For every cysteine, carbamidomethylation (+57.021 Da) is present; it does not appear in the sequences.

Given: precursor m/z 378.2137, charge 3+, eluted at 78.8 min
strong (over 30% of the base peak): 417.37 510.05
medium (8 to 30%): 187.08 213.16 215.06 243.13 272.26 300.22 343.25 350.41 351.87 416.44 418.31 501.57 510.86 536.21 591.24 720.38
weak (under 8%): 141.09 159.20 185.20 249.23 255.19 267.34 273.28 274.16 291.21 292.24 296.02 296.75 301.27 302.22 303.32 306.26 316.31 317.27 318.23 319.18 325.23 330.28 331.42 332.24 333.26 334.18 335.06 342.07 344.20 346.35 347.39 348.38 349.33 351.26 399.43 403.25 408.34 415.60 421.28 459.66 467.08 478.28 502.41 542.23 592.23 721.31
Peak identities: 292.24: y2, 591.24: y5, 720.38: y6, 417.37: y7²⁺, 510.05: y8²⁺, 542.23: b4, 351.87: y6-H2O²⁺, 300.22: b2 or b5²⁺, 159.20: imm(W), 592.23: y5 13C, 721.31: y6 13C
Proposed peptide: LWIEGIEHK(+8) (0.99)
PTMs: a heavy SILAC label on K9
Molecular formula: C47[13C]6H81N11[15N]2O14
Calculated mass: 1131.6168 Da
Backbone bonds with an ion: 5 of 8
Species: Homo sapiens
Observed mass: 1131.619 Da

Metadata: This sample is of Homo sapiens origin. Conditions of this sample: strain: RPE-1; material: cell lysate; extract: GFP nanotrap immunoprecipitation; silac channels: GFP (light), GFP-SNX3 (medium), GFP-SNX12 (heavy). Enzyme used for proteolysis: trypsin. Instrument used: LTQ Orbitrap Velos. Fragmentation used: CID. Fragment tolerance: 0.5 m/z.